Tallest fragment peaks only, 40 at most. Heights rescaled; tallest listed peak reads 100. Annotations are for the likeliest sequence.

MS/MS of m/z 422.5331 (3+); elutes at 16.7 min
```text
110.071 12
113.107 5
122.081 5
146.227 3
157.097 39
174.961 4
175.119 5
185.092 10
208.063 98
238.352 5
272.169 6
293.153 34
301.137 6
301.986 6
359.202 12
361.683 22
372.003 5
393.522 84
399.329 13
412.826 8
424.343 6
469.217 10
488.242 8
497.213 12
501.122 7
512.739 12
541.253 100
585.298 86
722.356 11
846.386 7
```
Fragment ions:
- 175.119: y1
- 272.169: y2
- 359.202: y3
- 488.242: y4
- 585.298: y5
- 293.153: y5 2+
- 722.356: y6
- 361.683: y6 2+
- 512.739: y9 2+
- 541.253: y10 2+
- 393.522: y11 3+
- 185.092: b2
- 157.097: a2
- 110.071: immonium H
Call: SPGSSQHPESPR, very high
Elemental formula: C51H80N18O20
Calculated monoisotopic mass: 1264.5796 Da
Mass error: -1.7 ppm
Bond coverage: 9 of 11
Source protein: LBH domain-containing protein 1 (LBHD1, Q9BQE6)
Residues the ladder does not order: S4-Q6

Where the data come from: The sample was sourced from Homo sapiens. Fragmentation | HCD.